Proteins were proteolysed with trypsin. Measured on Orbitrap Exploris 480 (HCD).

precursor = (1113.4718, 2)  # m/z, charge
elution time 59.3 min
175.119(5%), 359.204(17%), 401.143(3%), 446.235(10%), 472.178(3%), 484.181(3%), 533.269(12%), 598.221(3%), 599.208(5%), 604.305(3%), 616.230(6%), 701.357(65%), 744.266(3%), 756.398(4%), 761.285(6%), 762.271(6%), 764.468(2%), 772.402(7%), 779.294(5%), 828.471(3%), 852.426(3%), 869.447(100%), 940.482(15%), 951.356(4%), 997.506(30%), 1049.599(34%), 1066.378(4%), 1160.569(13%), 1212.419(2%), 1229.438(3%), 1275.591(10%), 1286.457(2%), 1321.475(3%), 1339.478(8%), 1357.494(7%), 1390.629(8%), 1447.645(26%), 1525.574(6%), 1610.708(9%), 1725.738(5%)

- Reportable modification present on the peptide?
  No, nothing to report.

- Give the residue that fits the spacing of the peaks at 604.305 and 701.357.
  It works out to 97.052, which fits proline (P) (residue mass 97.053).

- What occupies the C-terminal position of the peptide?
  It is arginine (R).

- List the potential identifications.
  GSGAGGNDYGDDYGAPAPASSPSR
Posterior probability: 0.85
Other candidates: something unlisted - 0.15

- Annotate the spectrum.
  y1 175.12; y3 359.20; y4 446.24; y5 533.27; y6 604.31; y7 701.36; y8 772.40; y9 869.45; y10 940.48; y11 997.51; y12 1160.57; y13 1275.59; y14 1390.63; y15 1447.65; y16 1610.71; y17 1725.74; b8 616.23; b9 779.29; b12 1066.38; b13 1229.44; b14 1286.46; b15 1357.49; b17 1525.57; y9-NH3 852.43; b7-NH3 484.18; b8-H2O 598.22; b8-NH3 599.21; b9-H2O 761.29; b9-NH3 762.27; b13-NH3 1212.42; b15-H2O 1339.48

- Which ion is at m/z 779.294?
  Assignment for m/z 779.294: b9, i.e. the first 9 residues (GSGAGGNDY), charge 1+.